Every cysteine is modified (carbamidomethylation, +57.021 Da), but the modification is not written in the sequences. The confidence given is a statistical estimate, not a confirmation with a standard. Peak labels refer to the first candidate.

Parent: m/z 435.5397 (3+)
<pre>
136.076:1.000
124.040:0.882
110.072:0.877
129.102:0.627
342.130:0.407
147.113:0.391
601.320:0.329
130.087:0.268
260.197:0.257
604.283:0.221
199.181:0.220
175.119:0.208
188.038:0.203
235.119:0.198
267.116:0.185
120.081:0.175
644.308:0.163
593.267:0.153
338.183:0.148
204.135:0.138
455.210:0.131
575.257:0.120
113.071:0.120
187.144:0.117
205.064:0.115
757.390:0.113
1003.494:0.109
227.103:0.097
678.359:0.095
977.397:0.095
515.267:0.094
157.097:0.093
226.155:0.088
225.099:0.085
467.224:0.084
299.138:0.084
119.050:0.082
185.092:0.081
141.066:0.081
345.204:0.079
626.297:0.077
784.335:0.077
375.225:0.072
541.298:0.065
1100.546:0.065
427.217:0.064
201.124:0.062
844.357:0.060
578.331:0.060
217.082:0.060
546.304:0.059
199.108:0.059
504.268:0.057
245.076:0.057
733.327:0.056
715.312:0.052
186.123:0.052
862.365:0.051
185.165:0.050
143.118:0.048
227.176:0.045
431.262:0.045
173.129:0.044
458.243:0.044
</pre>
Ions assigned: 147.113 (y1); 204.135 (y2); 431.262 (y4); 578.331 (y5); 1003.494 (y9); 1100.546 (y10); 205.064 (b2); 129.102 (y1-H2O); 130.087 (y1-NH3); 186.123 (y2-H2O); 141.066 (b2-CH4SO); 110.072 (Imm-H); 120.081 (Imm-F)
Shortlist:
1) GM(+15.99)PSNSHFNLGK - 0.90
Elemental formula: C55H85N17O18S
Theoretical neutral mass: 1303.5979 Da
Intensity explained: 29%
Precursor neutral mass: 1303.597 Da

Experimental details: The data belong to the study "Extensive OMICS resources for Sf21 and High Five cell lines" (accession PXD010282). Species in the dataset: Spodoptera frugiperda and Trichoplusia ni. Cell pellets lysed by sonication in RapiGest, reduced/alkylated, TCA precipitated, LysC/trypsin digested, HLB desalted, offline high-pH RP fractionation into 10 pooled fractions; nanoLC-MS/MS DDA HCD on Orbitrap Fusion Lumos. Recorded for this sample: strain: Sf21; material: cells; extract: tryptic peptides, high pH reversed-phase prefractionated; method: MaxQuant Andromeda peak list, HCD FTMS. Peptides were produced with trypsin as the protease. Peaks come from MaxQuant's processed lists, in which most multiply charged fragments are given as 1+.